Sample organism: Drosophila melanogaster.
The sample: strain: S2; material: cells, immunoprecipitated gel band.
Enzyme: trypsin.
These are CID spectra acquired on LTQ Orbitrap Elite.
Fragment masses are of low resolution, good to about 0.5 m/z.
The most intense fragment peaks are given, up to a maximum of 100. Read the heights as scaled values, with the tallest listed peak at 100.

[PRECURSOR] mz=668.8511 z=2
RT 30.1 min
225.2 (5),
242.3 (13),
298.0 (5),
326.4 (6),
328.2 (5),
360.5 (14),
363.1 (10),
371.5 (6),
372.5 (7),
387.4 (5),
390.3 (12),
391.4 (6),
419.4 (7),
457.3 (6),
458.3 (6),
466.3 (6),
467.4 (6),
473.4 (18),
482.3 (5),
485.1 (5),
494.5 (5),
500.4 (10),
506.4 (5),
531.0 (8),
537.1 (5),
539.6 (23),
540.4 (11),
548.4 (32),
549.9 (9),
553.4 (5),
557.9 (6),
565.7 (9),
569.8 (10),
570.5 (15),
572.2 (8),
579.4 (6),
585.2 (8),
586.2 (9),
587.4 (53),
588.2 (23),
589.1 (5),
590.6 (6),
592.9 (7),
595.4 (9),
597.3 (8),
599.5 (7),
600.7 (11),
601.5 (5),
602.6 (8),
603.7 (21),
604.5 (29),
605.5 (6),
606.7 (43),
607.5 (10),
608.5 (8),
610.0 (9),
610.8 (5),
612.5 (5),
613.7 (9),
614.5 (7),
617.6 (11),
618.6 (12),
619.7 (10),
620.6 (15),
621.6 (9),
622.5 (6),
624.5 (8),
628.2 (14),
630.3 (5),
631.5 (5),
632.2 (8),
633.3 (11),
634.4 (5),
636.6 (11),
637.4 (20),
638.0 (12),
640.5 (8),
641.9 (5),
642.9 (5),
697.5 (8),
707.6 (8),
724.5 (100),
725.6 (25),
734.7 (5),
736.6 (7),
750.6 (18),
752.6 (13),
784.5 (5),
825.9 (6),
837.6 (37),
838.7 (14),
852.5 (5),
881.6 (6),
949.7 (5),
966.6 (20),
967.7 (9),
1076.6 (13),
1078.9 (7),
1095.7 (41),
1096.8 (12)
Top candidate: LQEEIHNLGQR 99%
PTMs: none
Chemical formula: C56H93N19O19
Calculated mass: 1335.6895 Da
Precursor error: -1.4 ppm
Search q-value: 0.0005
Neutral mass: 1335.688 Da
Order not shown by the fragments: L1-Q2, L8-R11
Annotation: 724.5 [y6], 587.4 [y5], 1095.7 [y9], 837.6 [y7], 548.4 [y9++], 725.6 [y6 13C], 966.6 [y8], 750.6 [b6], 473.4 [y4], 838.7 [y7 13C], 242.3 [b2], 1096.8 [y9 13C], 363.1 [y6++], 500.4 [b4], 967.7 [y8 13C], 595.4 [b5-H2O], 419.4 [y7++], 371.5 [b3], 225.2 [b2-NH3], 482.3 [b4-H2O]